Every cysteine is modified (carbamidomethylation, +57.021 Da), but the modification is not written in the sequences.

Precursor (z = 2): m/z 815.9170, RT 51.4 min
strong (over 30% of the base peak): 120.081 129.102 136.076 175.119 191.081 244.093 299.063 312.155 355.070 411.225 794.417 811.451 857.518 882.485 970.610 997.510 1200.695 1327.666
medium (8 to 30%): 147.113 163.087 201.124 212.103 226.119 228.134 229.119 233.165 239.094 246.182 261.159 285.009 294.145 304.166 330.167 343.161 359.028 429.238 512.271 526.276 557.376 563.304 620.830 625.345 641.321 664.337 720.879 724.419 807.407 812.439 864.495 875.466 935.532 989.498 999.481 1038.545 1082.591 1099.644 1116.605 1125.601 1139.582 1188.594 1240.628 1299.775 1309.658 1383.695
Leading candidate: (carb)-FISDKDASVVGFFR
Match probability: 90%
Molecular formula: C75H111N19O22
Intensity explained: 45%
Bond coverage: 12 of 13
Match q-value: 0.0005
Species: Mus musculus
Observed mass: 1629.819 Da
Interpreted peaks: y1 +R 175.119; y4 +GFF 526.276; y5 +V 625.345; y6 +V 724.419; y7 +S 811.451; y8 +A 882.485; y9 +D 997.510; y10 +K 1125.601; y10²⁺ 563.304; y11 +D 1240.628; y12 +S 1327.666; y12²⁺ 664.337; y13²⁺ +I 720.879; b1 +(carb)-F 191.081; b2 +I 304.166; b12 1309.658; y7-NH3 794.417; a1 163.087; parent-NH3²⁺ 807.407; int IS 201.124; F immonium 120.081

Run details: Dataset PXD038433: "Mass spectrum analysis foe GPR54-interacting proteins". The sample analysed here came from Mus musculus. Enzyme: trypsin. Mass spectrometer Q Exactive, fragmentation HCD.